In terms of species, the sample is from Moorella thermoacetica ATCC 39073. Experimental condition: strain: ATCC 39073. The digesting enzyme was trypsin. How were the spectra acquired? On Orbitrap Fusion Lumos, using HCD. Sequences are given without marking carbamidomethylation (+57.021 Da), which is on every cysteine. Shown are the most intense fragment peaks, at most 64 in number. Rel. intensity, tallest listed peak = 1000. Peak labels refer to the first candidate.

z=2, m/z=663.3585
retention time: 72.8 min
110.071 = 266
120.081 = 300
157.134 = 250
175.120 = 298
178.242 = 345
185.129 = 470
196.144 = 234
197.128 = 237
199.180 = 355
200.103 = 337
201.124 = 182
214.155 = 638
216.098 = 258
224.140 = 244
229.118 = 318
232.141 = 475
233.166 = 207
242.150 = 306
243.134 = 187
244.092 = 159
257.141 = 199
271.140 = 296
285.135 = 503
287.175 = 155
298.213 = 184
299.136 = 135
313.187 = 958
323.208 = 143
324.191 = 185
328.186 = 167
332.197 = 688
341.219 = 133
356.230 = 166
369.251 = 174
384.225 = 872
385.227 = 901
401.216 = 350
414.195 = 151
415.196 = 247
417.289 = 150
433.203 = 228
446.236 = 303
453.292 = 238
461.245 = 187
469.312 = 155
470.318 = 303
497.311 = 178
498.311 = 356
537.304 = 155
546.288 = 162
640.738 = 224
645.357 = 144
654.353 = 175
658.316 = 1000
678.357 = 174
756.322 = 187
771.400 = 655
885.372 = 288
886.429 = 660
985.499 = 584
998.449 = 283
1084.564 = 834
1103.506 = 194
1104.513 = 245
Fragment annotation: 175.12 y1 +R | 232.14 y2 +G | 446.24 y4 +VN[+0.9840] | 658.32 y6 +PD | 771.40 y7 +I | 886.43 y8 +D | 985.50 y9 +V | 1084.56 y10 +V | 242.15 b2 +QI | 341.22 b3 +V | 224.14 b2-H2O | 323.21 b3-H2O | 324.19 b3-NH3 | 537.30 b5-H2O | 214.16 a2 | 654.35 precursor-H2O 2+ | 328.19 internal VDI
Proposed sequence: QIVVDIPDVN[+0.9840]GR
Chance of being right: 98%
Lower-ranked matches: -
Modifications: deamidation on N10
Molecular formula: C57H96N16O20
Calculated monoisotopic mass: 1324.6987 Da
Bond coverage: 8 of 11
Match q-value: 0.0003
Neutral mass: 1324.702 Da